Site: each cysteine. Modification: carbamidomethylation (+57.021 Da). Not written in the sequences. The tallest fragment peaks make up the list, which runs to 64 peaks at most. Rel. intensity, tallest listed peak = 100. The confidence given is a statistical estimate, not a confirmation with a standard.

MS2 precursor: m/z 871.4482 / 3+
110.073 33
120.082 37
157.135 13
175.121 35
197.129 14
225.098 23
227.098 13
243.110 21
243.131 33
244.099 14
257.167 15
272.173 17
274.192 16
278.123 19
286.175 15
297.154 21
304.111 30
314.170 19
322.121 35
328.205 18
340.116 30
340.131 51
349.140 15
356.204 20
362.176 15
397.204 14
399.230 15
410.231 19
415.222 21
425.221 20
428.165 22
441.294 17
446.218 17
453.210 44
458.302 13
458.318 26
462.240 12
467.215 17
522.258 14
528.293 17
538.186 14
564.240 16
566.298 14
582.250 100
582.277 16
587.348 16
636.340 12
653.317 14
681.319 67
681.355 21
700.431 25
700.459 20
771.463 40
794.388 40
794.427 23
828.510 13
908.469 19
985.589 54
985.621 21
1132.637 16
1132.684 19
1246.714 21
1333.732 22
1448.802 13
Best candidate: DSHLEVINQQDSNFITALELAVR (confidence 99%)
Mods: none
Formula: C113H182N32O39
Error: -0.5 ppm
Organism: Mus musculus
Observed mass: 2611.323 Da
Residues whose order the peaks leave open: D1-H3, I7-Q10, I15-T16, L20-A21
Matched peaks: 175.121 (y_1) | 274.192 (y_2) | 458.302 (y_4) | 587.348 (y_5) | 700.431 (y_6) | 771.463 (y_7) | 985.589 (y_9) | 1132.684 (y_10) | 1246.714 (y_11) | 1333.732 (y_12) | 1448.802 (y_13) | 340.131 (b_3) | 453.210 (b_4) | 582.250 (b_5) | 681.319 (b_6) | 564.240 (b_5-H2O) | 446.218 (b_8-NH3^2+) | 225.098 (int SH) | 243.110 (int NQ) | 243.131 (int LE) | 286.175 (int ITA) | 314.170 (int ALE) | 110.073 (imm H) | 120.082 (imm F)

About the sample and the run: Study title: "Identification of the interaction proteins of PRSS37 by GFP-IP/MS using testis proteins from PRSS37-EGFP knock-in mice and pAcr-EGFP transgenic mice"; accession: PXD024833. Source species: Mus musculus. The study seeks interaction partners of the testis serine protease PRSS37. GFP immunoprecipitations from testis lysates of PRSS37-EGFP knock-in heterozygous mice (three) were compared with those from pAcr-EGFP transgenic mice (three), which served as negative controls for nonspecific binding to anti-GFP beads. Testis lysates immunoprecipitated with anti-GFP mAb magnetic beads; SDS elution, TCA precipitation, reduction/alkylation, trypsin digestion; nanoLC C18 90 min gradient on TripleTOF 5600, IDA mode. Conditions of this sample: material: testis; genotype: PRSS37-EGFP knock-in heterozygous; extract: anti-GFP immunoprecipitation. Digestion was done with trypsin. The experiment used TripleTOF 5600 as its mass spectrometer.